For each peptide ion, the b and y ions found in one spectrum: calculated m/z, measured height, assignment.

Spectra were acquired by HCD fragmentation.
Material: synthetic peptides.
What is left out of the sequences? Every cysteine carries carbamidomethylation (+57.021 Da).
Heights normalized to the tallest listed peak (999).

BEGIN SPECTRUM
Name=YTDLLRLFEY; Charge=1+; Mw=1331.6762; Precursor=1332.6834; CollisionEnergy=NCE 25
Peak m/z | height | label
727.377 | 20 | y5
762.414 | 120 | b6
840.461 | 40 | y6
875.499 | 70 | b7
953.545 | 999 | y7
1022.567 | 50 | b8
1068.572 | 80 | y8
1151.609 | 529 | b9
1169.620 | 210 | y9
END SPECTRUM

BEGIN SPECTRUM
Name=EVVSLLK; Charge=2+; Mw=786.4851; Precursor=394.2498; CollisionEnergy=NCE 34
Peak m/z | height | label
147.113 | 440 | y1
229.118 | 60 | b2
260.197 | 569 | y2
280.194 | 20 | y5++
373.281 | 180 | y3
460.313 | 999 | y4
559.381 | 569 | y5
658.450 | 30 | y6
END SPECTRUM

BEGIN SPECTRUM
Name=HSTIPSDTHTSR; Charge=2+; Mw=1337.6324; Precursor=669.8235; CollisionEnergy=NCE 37
Peak m/z | height | label
175.119 | 110 | y1
225.098 | 549 | b2
326.146 | 110 | b3
439.230 | 70 | b4
601.305 | 549 | y5
716.332 | 40 | y6
803.364 | 50 | y7
900.417 | 999 | y8
1013.501 | 140 | y9
1114.549 | 320 | y10
1201.581 | 310 | y11
END SPECTRUM

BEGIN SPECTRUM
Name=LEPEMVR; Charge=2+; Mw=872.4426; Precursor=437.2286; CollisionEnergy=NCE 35
Peak m/z | height | label
175.119 | 330 | y1
243.134 | 150 | b2
274.187 | 80 | y2
316.165 | 400 | y5++
405.228 | 430 | y3
534.270 | 539 | y4
631.323 | 999 | y5
760.366 | 30 | y6
END SPECTRUM

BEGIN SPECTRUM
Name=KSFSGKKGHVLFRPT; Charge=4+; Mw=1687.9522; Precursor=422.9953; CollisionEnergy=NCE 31
Peak m/z | height | label
120.066 | 90 | y1
216.134 | 40 | b2
217.118 | 110 | y2
317.190 | 40 | y5++
352.870 | 40 | b10+++
363.203 | 30 | b3
373.219 | 70 | y3
435.253 | 40 | y7++
442.926 | 80 | y12+++
450.235 | 20 | b4
463.764 | 40 | y8++
479.267 | 130 | b9++
491.949 | 140 | y13+++
520.288 | 999 | y4
520.960 | 470 | y14+++
527.811 | 180 | y9++
528.801 | 100 | b10++
591.859 | 30 | y10++
620.370 | 130 | y11++
633.372 | 839 | y5
663.886 | 460 | y12++
732.440 | 150 | y6
737.420 | 30 | y13++
869.499 | 20 | y7
926.521 | 60 | y8
1054.616 | 10 | y9
END SPECTRUM

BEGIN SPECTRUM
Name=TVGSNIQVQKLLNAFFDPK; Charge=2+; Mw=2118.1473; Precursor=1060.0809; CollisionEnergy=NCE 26
Peak m/z | height | label
147.113 | 30 | y1
244.166 | 999 | y2
359.193 | 50 | y3
459.220 | 10 | b5
506.261 | 40 | y4
572.304 | 50 | b6
653.329 | 60 | y5
700.362 | 40 | b7
724.366 | 30 | y6
799.431 | 30 | b8
838.409 | 60 | y7
887.996 | 30 | y15++
927.489 | 20 | b9
938.502 | 170 | b17++
951.493 | 70 | y8
960.023 | 120 | y17++
1009.557 | 10 | y18++
1055.584 | 20 | b10
1064.578 | 40 | y9
1168.668 | 30 | b11
1192.672 | 40 | y10
1281.753 | 40 | b12
1320.731 | 50 | y11
1419.799 | 40 | y12
1547.858 | 30 | y13
1875.996 | 110 | b17
END SPECTRUM

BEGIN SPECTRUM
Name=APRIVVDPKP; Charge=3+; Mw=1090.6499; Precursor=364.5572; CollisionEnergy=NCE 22
Peak m/z | height | label
116.071 | 190 | y1
169.097 | 20 | b2
171.113 | 50 | y3++
219.645 | 30 | b4++
228.626 | 30 | y4++
244.166 | 70 | y2
269.179 | 160 | b5++
278.160 | 40 | y5++
318.713 | 40 | b6++
325.198 | 30 | b3
341.218 | 999 | y3
376.227 | 270 | b7++
438.282 | 270 | b4
456.245 | 250 | y4
462.287 | 20 | y8++
510.814 | 180 | y9++
537.351 | 679 | b5
555.314 | 200 | y5
636.419 | 90 | b6
654.382 | 10 | y6
751.446 | 120 | b7
848.499 | 10 | b8
END SPECTRUM

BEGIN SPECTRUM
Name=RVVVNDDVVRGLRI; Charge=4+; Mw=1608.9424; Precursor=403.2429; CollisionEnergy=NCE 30
Peak m/z | height | label
132.102 | 130 | y1
256.177 | 300 | b2
307.708 | 50 | y5++
355.245 | 999 | b3
357.243 | 210 | y6++
401.287 | 30 | y3
406.777 | 310 | y7++
454.314 | 240 | b4
458.309 | 80 | y4
464.290 | 340 | y8++
521.804 | 330 | y9++
568.357 | 50 | b5
578.825 | 589 | y10++
628.359 | 100 | y11++
END SPECTRUM

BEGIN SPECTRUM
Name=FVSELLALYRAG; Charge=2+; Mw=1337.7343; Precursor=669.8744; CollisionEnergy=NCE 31
Peak m/z | height | label
147.076 | 20 | y2
247.144 | 430 | b2
303.178 | 140 | y3
334.176 | 120 | b3
463.219 | 150 | b4
466.241 | 370 | y4
576.303 | 80 | b5
579.325 | 400 | y5
650.362 | 889 | y6
689.387 | 20 | b6
760.424 | 20 | b7
763.446 | 749 | y7
876.530 | 340 | y8
1005.573 | 150 | y9
1092.605 | 999 | y10
1191.673 | 40 | y11
1192.672 | 30 | b10
END SPECTRUM

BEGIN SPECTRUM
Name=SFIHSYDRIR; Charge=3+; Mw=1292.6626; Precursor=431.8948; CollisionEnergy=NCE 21
Peak m/z | height | label
175.119 | 20 | y1
222.656 | 40 | y3++
235.108 | 230 | b2
348.192 | 30 | b3
361.701 | 10 | y5++
405.217 | 220 | y6++
444.304 | 10 | y3
473.746 | 779 | y7++
485.251 | 20 | b4
530.288 | 999 | y8++
603.823 | 50 | y9++
END SPECTRUM